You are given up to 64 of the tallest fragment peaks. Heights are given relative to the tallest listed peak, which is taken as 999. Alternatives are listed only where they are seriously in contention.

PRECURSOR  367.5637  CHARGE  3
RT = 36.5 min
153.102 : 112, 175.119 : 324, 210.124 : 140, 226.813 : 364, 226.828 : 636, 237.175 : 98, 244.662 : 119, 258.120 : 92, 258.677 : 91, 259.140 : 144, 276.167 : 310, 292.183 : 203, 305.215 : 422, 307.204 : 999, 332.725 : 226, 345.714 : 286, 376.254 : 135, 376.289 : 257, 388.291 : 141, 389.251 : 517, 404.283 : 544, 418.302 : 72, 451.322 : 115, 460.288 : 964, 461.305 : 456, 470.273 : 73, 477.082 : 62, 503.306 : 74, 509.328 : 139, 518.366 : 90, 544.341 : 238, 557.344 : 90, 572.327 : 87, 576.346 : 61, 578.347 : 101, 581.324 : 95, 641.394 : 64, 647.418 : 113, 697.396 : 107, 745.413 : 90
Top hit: [+304.2071]-VGT[-18.0106]PAITR
Probability: 0.90
Intensity explained: 48%; Backbone bonds with an ion: 7 of 7; Neutral mass: 1099.669 Da; Order not shown by the fragments: none
Labelled peaks: {"y1": 175.119, "y2-NH3": 259.140, "y2": 276.167, "tag ion": 305.215, "a1": 376.289, "y3": 389.251, "b1": 404.283, "y4": 460.288, "b2": 461.305, "b3": 544.341, "y5": 557.344, "b4": 641.394, "y7": 697.396}

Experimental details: Enzyme: trypsin. Data were collected on Orbitrap Fusion Lumos.